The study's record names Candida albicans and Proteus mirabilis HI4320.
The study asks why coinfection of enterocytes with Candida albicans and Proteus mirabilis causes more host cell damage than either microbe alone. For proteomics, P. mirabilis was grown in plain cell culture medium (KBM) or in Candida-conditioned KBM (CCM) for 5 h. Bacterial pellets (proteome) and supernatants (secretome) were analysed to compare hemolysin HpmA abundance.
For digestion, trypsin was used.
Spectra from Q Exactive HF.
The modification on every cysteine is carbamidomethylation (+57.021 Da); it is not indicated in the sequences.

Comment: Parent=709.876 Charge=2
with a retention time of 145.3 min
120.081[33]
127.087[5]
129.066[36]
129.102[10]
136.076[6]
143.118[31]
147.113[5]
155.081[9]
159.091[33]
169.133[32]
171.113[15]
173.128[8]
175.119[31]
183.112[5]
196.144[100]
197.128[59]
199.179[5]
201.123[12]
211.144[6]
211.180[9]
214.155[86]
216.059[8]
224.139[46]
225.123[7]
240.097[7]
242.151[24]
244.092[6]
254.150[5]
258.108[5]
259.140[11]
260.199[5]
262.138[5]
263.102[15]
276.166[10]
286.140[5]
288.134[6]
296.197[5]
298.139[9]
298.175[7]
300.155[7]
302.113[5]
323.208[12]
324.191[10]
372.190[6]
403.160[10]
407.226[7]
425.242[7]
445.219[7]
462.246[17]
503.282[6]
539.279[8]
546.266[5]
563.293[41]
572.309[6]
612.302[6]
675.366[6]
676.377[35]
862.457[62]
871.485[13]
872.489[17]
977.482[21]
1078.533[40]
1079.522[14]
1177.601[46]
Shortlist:
- QIVTDWITWTR, 0.99
Chemical formula: C66H99N17O18; Theoretical neutral mass: 1417.7354 Da; Matched intensity: 53%; Cleavages seen: 9 of 10; Precursor neutral mass: 1417.737 Da
Annotated peaks:
159.091 imm. W
173.128 internal-VT-CO
175.119 y1
183.112 internal-VT-H2O
201.123 internal-VT
214.155 a2
224.139 b2-H2O
225.123 b2-NH3
242.151 b2
259.140 y2-NH3
276.166 y2
288.134 internal-TW
302.113 internal-DW
323.208 b3-H2O
324.191 b3-NH3
403.160 internal-TDW
425.242 b4-NH3
445.219 y3-NH3
462.246 y3
539.279 b5-H2O
546.266 y4-NH3
563.293 y4
676.377 y5
862.457 y6
977.482 y7
1078.533 y8
1177.601 y9